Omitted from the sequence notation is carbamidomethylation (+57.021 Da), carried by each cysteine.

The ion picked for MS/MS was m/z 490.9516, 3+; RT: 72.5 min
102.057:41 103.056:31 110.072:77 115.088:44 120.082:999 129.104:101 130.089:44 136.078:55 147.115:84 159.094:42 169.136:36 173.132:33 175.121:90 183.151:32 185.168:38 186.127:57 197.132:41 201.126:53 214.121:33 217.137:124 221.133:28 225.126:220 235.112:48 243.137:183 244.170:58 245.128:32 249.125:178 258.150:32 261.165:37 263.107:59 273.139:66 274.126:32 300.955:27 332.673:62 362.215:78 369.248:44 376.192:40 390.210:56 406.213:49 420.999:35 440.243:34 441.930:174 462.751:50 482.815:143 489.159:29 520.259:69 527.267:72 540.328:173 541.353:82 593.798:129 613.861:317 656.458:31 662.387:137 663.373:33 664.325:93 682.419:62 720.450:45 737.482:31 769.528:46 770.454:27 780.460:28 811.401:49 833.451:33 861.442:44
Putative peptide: FPFDVQPVPLRR, 0.99
PTMs: none; Formula: C70H107N19O16; Monoisotopic mass: 1469.8143 Da; Explained intensity: 48%; Backbone bonds with an ion: 7 of 11; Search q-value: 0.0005; Protein: Axin interactor, dorsalization-associated protein (AIDA, Q96BJ3); Residues: 108-119; Taxon: Homo sapiens; Measured neutral mass: 1469.833 Da; Cleavage: one end was not made by the enzyme
Ion assignments:
  120.082 immonium F
  169.136 int(PV-CO)
  175.121 y1
  197.132 int(PV)
  217.137 a2
  235.112 int(FD-CO)
  245.128 b2
  263.107 int(FD)
  369.248 y6++
  441.930 y11+++
  482.815 y8++
  540.328 y9++
  541.353 y4
  613.861 y10++
  662.387 y11++
  720.450 y6-NH3
  737.482 y6

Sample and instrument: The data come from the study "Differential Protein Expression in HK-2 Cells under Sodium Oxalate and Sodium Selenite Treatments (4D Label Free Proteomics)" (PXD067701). Organism: Homo sapiens. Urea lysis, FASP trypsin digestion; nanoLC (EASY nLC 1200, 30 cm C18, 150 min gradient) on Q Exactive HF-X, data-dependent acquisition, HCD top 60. The sample: strain: HK-2; material: cells. enzyme=trypsin. Fragmentation used: HCD.